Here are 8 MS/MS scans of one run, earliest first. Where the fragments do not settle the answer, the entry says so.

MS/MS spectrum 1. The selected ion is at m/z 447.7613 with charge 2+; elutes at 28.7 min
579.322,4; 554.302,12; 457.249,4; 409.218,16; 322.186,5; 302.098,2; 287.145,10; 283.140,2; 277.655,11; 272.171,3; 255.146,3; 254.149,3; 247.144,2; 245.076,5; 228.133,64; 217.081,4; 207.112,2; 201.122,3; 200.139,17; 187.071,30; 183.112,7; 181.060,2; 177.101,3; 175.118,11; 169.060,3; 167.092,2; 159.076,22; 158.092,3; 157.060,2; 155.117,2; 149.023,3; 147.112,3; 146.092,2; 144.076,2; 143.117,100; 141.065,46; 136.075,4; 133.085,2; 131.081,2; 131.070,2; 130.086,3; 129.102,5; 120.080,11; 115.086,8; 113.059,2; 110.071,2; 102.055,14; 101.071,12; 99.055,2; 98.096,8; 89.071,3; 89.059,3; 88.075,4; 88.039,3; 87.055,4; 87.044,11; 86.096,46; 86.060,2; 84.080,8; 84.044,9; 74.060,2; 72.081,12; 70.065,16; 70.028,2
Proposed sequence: [Carbamidomethyl]-LGLPGQPR, probability 45%; or something unlisted, probability 55%
Observed mass: 893.508 Da
Ion assignments:
175.12: y1
272.17: y2
457.25: y4
554.30: y5
277.66: y5 2+
228.13: b2
158.09: y1-NH3
255.15: y2-NH3
143.12: a1
200.14: a2
283.14: internal PGQ
70.07: Imm-P
84.04: Imm-Q-NH3
86.10: Imm-L/I
101.07: Imm-Q

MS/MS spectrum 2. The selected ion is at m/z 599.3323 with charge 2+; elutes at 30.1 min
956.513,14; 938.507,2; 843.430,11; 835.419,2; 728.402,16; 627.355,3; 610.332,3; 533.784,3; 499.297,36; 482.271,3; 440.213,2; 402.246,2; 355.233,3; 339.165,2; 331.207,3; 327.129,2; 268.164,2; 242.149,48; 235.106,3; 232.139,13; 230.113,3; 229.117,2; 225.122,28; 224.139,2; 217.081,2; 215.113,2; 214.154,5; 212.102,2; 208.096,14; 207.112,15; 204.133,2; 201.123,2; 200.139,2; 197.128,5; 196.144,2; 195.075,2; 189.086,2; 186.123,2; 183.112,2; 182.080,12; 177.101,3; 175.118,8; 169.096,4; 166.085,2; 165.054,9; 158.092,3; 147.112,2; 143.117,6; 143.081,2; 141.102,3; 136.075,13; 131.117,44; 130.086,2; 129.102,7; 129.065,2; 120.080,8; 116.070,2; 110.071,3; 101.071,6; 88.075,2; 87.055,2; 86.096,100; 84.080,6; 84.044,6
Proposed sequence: LQLDTQPAVGR, probability 99%
Molecular formula: C51H88N16O17; Precursor mass error: -1.1 ppm; Intensity explained: 65%; Observed mass: 1196.650 Da
Ion assignments:
175.12: y1
232.14: y2
331.21: y3
402.25: y4
499.30: y5
627.36: y6
728.40: y7
843.43: y8
956.51: y9
242.15: b2
355.23: b3
158.09: y1-NH3
215.11: y2-NH3
482.27: y5-NH3
610.33: y6-NH3
938.51: y9-H2O
533.78: y10-H2O 2+
224.14: b2-H2O
225.12: b2-NH3
214.15: a2
141.10: internal PA-CO
169.10: internal PA
189.09: internal DT-CO
201.12: internal LD-CO
212.10: internal TQ-H2O
217.08: internal DT
229.12: internal LD
230.11: internal TQ
268.16: internal PAV
84.04: Imm-Q-NH3
86.10: Imm-L/I
101.07: Imm-Q

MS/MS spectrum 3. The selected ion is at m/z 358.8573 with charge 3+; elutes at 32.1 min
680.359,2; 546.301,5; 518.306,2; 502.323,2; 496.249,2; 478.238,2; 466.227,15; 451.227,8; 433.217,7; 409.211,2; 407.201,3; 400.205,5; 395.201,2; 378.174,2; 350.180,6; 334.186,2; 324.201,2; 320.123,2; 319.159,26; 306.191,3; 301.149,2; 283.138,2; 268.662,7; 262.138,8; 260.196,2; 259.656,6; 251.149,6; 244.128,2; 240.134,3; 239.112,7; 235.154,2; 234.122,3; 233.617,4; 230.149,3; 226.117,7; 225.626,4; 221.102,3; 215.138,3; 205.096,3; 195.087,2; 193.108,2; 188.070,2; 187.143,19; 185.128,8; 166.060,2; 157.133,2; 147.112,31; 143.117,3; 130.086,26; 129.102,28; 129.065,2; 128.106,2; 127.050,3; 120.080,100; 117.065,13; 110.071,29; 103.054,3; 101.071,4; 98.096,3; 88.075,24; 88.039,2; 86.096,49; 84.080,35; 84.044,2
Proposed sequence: [Carbamidomethyl]-SLHTLFGDK, probability 70%; or something unlisted, probability 30%
Observed mass: 1073.550 Da
Ion assignments:
147.11: y1
262.14: y2
319.16: y3
466.23: y4
233.62: y4 2+
680.36: y6
409.21: y7 2+
395.20: b3
496.25: b4
129.10: y1-H2O
130.09: y1-NH3
244.13: y2-H2O
301.15: y3-H2O
400.21: y7-H2O 2+
240.13: b2-H2O
478.24: b4-H2O
117.07: a1
230.15: a2
187.14: internal TL-CO
205.10: internal FG
215.14: internal TL
221.10: internal HT-H2O
239.11: internal HT
251.15: internal LH
320.12: internal FGD
84.08: Imm-K-NH3
86.10: Imm-L/I
88.04: Imm-D
110.07: Imm-H
120.08: Imm-F

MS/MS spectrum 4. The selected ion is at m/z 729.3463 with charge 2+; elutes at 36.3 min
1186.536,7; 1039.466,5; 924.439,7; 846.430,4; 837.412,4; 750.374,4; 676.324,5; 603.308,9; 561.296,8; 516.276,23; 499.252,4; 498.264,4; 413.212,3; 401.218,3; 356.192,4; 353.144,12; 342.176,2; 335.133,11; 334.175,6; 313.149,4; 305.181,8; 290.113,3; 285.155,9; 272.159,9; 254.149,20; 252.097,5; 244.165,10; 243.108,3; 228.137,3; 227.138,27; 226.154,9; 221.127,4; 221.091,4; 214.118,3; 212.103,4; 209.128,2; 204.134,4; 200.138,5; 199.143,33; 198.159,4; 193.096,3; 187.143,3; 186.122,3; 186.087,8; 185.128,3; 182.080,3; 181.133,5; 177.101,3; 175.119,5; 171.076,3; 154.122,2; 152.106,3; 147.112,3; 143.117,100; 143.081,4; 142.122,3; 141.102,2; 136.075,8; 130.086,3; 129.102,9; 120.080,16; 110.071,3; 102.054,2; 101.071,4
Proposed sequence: [Carbamidomethyl]-LTFDSSFSPNTGK, probability 75%; or something unlisted, probability 25%
Observed mass: 1456.678 Da
Ion assignments:
147.11: y1
204.13: y2
305.18: y3
516.28: y5
603.31: y6
750.37: y7
837.41: y8
924.44: y9
1186.54: y11
272.16: b2
1039.47: b9
129.10: y1-H2O
130.09: y1-NH3
186.12: y2-H2O
498.26: y5-H2O
499.25: y5-NH3
254.15: b2-H2O
401.22: b3-H2O
143.12: a1
244.17: a2
212.10: internal PN
313.15: internal PNT
120.08: Imm-F

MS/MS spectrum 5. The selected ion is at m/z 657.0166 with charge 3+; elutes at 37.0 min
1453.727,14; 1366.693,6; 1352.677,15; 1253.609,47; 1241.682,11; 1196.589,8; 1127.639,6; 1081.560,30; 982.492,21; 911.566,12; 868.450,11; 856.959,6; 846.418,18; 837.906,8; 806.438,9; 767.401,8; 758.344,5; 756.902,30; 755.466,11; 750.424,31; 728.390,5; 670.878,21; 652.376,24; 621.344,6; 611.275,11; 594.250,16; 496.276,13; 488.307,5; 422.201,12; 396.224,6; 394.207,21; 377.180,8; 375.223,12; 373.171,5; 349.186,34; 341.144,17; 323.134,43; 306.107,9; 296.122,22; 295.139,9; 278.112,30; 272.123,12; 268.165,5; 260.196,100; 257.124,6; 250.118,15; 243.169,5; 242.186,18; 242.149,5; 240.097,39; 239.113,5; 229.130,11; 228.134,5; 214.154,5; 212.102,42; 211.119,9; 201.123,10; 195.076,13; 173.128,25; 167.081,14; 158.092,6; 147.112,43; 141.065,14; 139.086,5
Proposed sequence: [Carbamidomethyl]-QATVGDVNTDRPGLLDLK, probability 50%; or something unlisted, probability 50%
Observed mass: 1968.028 Da
Ion assignments:
147.11: y1
260.20: y2
375.22: y3
488.31: y4
755.47: y7
911.57: y8
1127.64: y10
1241.68: y11
621.34: y11 2+
670.88: y12 2+
728.39: y13 2+
756.90: y14 2+
806.44: y15 2+
856.96: y16 2+
257.12: b2
242.19: y2-H2O
243.17: y2-NH3
239.11: b2-H2O
240.10: b2-NH3
341.14: b3-NH3
611.28: b6-H2O
846.42: b16-H2O 2+
158.09: a1
229.13: a2
268.17: internal PGL
272.12: internal VGD
373.17: internal TVGD
496.28: internal PGLLD

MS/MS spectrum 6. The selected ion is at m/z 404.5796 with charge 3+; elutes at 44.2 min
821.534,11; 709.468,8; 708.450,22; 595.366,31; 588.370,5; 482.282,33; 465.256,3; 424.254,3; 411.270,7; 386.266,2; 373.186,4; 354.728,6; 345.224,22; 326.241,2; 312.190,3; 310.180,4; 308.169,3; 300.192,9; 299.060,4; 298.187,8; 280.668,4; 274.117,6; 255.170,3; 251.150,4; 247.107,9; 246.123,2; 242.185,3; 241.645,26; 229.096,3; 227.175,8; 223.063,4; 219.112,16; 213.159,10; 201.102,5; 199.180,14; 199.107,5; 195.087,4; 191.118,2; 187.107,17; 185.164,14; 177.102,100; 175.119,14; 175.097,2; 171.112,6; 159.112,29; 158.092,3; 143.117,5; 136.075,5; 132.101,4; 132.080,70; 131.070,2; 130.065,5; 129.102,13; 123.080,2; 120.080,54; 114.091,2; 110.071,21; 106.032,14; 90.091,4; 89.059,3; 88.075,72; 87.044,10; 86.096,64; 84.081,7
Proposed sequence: [Carbamidomethyl]-FSVLLLHGIR, probability 70%; or something unlisted, probability 30%
Observed mass: 1210.717 Da
Ion assignments:
175.12: y1
345.22: y3
482.28: y4
241.65: y4 2+
595.37: y5
298.19: y5 2+
708.45: y6
354.73: y6 2+
821.53: y7
411.27: y7 2+
158.09: y1-NH3
465.26: y4-NH3
274.12: b2-H2O
373.19: b3-H2O
177.10: a1
143.12: internal GI-CO
159.11: internal SV-CO
171.11: internal GI
185.16: internal VL-CO
187.11: internal SV
195.09: internal HG
199.18: internal LL-CO
213.16: internal VL
227.18: internal LL
251.15: internal LH
300.19: internal SVL
308.17: internal LHG
326.24: internal VLL
86.10: Imm-L/I
110.07: Imm-H
120.08: Imm-F

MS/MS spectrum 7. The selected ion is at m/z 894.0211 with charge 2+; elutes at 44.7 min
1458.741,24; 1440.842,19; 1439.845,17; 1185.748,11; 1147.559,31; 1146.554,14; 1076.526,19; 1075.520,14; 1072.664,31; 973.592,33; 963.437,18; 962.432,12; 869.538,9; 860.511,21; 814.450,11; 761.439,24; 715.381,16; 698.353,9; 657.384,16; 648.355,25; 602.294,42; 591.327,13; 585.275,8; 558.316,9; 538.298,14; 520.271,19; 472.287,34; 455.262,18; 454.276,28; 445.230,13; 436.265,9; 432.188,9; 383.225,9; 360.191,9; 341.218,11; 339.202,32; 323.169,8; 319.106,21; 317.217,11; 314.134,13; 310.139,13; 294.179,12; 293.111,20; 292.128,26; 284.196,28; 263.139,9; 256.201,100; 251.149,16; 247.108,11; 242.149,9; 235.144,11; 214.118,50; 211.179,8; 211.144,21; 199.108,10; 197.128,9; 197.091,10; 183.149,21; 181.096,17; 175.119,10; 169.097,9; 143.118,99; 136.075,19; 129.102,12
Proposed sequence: [Carbamidomethyl]-LLGNM[Oxidation]IVIVLGHHLGK, probability 75%; or something unlisted, probability 25%
Observed mass: 1786.028 Da
Ion assignments:
317.22: y3
454.28: y4
591.33: y5
648.36: y6
761.44: y7
860.51: y8
973.59: y9
1072.66: y10
1185.75: y11
284.20: b2
341.22: b3
455.26: b4
602.29: b5
715.38: b6
814.45: b7
129.10: y1-H2O
436.27: y4-H2O
1439.85: y14-CH4SO
538.30: b5-CH4SO
585.28: b5-NH3
698.35: b6-NH3
143.12: a1
256.20: a2
251.15: internal HL
319.11: internal GNM[Oxidation]
432.19: internal LGNM[Oxidation]
445.23: internal LGHH
1440.84: y14-CH4SO 13C

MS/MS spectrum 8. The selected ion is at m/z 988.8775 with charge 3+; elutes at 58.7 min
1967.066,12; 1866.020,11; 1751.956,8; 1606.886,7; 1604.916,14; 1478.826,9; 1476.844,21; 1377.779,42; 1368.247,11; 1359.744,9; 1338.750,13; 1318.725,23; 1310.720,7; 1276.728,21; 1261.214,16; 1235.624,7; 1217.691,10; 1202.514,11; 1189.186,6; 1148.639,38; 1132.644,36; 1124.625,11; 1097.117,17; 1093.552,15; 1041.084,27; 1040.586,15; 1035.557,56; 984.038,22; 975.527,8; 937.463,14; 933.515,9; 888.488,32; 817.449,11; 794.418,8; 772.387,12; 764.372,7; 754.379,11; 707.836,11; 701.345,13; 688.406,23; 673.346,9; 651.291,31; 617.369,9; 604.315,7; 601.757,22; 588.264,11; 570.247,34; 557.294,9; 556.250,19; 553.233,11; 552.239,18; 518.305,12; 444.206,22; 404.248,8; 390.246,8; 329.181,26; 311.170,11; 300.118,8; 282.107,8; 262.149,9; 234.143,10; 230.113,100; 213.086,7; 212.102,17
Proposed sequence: [Carbamidomethyl]-TAVDSGIALLTNFQVTKLFAEAVQKSR, probability 75%; or something unlisted, probability 25%
Observed mass: 2963.611 Da
Ion assignments:
262.15: y2
390.25: y3
518.31: y4
617.37: y5
688.41: y6
817.45: y7
888.49: y8
1035.56: y9
1148.64: y10
1276.73: y11
1377.78: y12
1476.84: y13
1604.92: y14
1751.96: y15
1866.02: y16
933.52: y16 2+
1967.07: y17
984.04: y17 2+
1040.59: y18 2+
1097.12: y19 2+
1132.64: y20 2+
1189.19: y21 2+
1217.69: y22 2+
1261.21: y23 2+
1318.73: y24 2+
1368.25: y25 2+
230.11: b2
329.18: b3
444.21: b4
588.26: b6
701.35: b7
772.39: b8
975.53: y17-NH3 2+
1359.74: y25-NH3 2+
212.10: b2-H2O
311.17: b3-H2O
570.25: b6-H2O
754.38: b8-H2O
673.35: a7
1041.08: y18 2+ 13C

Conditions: Digested with trypsin. The fragments were produced by HCD.